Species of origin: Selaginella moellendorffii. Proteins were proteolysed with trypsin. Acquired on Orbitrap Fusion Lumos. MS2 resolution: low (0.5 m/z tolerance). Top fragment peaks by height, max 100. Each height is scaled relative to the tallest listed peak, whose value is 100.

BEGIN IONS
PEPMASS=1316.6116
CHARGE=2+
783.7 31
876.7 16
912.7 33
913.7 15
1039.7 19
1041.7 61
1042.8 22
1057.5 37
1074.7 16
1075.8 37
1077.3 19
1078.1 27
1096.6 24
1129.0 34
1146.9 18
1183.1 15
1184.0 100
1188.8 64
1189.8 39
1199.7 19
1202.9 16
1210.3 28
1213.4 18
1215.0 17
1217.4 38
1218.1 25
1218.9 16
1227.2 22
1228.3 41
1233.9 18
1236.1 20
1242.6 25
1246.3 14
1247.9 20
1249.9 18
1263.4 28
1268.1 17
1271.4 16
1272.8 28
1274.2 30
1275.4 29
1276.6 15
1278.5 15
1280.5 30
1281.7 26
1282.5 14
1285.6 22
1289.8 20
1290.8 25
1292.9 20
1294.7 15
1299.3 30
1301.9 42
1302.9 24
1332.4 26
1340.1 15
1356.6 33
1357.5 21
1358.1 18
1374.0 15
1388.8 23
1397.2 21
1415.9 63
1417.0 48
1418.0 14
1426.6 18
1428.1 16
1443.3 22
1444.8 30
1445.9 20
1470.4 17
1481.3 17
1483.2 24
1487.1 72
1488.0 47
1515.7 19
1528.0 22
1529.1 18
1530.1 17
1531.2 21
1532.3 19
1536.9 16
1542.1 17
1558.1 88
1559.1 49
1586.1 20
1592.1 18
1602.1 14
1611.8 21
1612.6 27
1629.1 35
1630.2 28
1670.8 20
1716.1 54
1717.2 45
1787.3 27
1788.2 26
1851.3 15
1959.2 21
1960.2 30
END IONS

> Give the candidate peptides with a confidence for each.
LDSSLASGDASAAANLFEESTSFWR - 0.99

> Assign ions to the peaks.
y6 783.7, y7 912.7, y8 1041.7, y9 1188.8, y10 1301.9, y11 1415.9, y12 1487.1, y13 1558.1, y14 1629.1, y15 1716.1, y18 1959.2, y23 2+ 1202.9, b12 1075.8, b13 1146.9, b16 1444.8, b17 1592.1, b14-H2O 1199.7, y7 isotope 913.7, y8 isotope 1042.8, y9 isotope 1189.8, y10 isotope 1302.9, y11 isotope 1417.0, b16 isotope 1445.9, y12 isotope 1488.0, y13 isotope 1559.1, y14 isotope 1630.2, y15 isotope 1717.2, y18 isotope 1960.2

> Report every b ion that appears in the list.
b12, b13, b16 and b17.